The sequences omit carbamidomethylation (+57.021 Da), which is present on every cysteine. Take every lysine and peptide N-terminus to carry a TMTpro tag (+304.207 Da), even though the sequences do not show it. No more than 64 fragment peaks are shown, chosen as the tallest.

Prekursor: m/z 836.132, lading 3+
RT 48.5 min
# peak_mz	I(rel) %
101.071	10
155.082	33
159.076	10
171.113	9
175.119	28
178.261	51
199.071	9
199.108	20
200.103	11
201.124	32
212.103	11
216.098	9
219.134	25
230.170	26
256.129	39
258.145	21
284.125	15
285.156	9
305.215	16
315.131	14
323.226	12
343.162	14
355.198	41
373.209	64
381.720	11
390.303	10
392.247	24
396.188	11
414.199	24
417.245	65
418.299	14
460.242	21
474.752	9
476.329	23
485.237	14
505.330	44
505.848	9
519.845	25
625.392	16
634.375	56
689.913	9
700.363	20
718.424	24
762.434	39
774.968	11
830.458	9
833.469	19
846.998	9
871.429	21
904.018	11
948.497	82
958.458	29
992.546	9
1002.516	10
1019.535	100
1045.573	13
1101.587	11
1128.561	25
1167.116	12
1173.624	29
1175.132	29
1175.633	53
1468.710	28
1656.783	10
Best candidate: LKTSPNEGLSGNPADLER [0.99]
Modified residues: only the fixed ones; Formula: C95[13C]14H182N26[15N]4O36; Calculated mass: 2505.3684 Da; Share of listed intensity explained: 31%; Backbone bonds with an ion: 13 of 17; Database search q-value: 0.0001; From protein: Plasma membrane calcium-transporting ATPase 1 (Atp2b1, G5E829); Organism: Mus musculus
Annotated peaks: {"y1": 175.119, "y3": 417.245, "y6": 700.363, "y8": 871.429, "y9": 958.458, "y11": 1128.561, "y14": 1468.710, "y16": 1656.783, "b1": 418.299, "b3++": 476.329, "b4++": 519.845, "b6++": 625.392, "b7++": 689.913, "b8++": 718.424, "b9++": 774.968, "b11++": 846.998, "b12++": 904.018, "b15++": 1045.573, "a1": 390.303, "precursor-NH3+++": 830.458, "internal-GLS": 258.145, "internal-PAD": 284.125, "internal-NEGL": 414.199, "whole tag": 305.215}
Likely also present: SLEQADAPTSQAGGVEAQSPGTV (3+), giving y2 219.134, y4 373.209, y5 460.242, b2 505.330, b3 634.375, b4 762.434, b5 833.469, b6 948.497, b7 1019.535

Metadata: The biological source of the sample is Mus musculus. Conditions of this sample: material: heart. The protease here was trypsin. Note that the data were acquired on Orbitrap Fusion Lumos with HCD fragmentation.